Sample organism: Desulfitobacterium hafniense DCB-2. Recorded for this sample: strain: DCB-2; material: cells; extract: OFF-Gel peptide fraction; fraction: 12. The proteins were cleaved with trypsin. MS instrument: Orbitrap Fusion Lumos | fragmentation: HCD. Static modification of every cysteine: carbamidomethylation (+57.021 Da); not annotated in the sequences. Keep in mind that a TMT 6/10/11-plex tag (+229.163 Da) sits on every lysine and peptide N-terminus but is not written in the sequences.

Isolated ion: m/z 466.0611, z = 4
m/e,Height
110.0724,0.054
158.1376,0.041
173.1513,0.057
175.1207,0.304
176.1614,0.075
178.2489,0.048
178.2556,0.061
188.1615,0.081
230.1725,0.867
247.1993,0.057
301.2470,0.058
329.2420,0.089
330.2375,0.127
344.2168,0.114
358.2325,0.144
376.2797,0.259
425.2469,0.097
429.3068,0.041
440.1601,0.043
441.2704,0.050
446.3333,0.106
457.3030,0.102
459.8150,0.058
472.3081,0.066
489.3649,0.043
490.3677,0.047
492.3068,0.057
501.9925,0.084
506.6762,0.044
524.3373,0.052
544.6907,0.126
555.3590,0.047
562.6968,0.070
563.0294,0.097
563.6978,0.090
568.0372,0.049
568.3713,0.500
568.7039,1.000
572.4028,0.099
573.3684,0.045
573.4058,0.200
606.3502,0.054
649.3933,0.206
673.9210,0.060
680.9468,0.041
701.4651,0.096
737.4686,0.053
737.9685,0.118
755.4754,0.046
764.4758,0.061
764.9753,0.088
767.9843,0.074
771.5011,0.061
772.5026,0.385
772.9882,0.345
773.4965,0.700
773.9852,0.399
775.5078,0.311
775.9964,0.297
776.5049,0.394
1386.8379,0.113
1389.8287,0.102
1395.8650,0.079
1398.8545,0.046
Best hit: NLKEQGKK
Posterior probability: 0.90
Modifications: only the fixed ones
Precursor mass error: +9.9 ppm
Matched intensity: 16%
Cleavages seen: 5 of 7
From protein: 2-hydroxyglutaryl-CoA dehydratase D-component (Dhaf_3912, B8FSD9)
Position in protein: 26-33
Protein's organism: Desulfitobacterium hafniense
Stretches of unproven order: Q5-K7
Annotated peaks: 230.1725 = tag ion, 344.2168 = b1, 376.2797 = y1, 429.3068 = a2, 457.3030 = b2, 459.8150 = y4^2, 472.3081 = b4^2, 506.6762 = y7^3, 524.3373 = y5^2